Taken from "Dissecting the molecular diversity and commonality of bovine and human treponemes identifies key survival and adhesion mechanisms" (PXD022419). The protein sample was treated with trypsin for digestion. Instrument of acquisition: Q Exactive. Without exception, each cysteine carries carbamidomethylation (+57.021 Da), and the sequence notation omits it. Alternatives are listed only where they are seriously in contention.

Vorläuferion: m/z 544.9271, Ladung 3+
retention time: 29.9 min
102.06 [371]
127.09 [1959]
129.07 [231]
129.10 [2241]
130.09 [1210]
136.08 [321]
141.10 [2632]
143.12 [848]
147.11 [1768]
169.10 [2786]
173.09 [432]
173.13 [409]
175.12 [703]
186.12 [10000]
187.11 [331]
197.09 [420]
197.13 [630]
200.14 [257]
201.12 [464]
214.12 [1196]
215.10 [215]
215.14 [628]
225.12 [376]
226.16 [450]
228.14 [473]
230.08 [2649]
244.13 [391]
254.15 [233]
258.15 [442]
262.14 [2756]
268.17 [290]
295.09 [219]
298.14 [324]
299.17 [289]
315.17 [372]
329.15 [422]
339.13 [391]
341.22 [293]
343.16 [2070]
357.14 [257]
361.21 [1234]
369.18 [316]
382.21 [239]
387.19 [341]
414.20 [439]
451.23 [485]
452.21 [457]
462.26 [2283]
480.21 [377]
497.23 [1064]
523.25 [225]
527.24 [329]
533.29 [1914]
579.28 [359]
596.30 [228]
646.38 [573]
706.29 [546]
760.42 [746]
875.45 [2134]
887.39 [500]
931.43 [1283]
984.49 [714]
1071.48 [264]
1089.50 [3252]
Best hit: ELGLSSDPKDADEEK
Probability correct: 60%
Lower-ranked matches: none
Annotation: a(1) at 102.06 | y(1)-H2O at 129.10 | y(1)-NH3 at 130.09 | y(1) at 147.11 | a(2) at 215.14 | b(2)-H2O at 225.12 | y(2)-H2O at 258.15 | y(3)-H2O at 387.19 | y(6) at 706.29 | y(8) at 931.43
Apparently also in the isolation window: NVDNLATVDK, 2+, precursor 544.79. Ions: b(2) at 214.12 | y(2) at 262.14 | b(3) at 329.15 | y(3) at 361.21 | y(4) at 462.26 | y(5) at 533.29 | y(6) at 646.38 | y(7) at 760.42 | y(8) at 875.45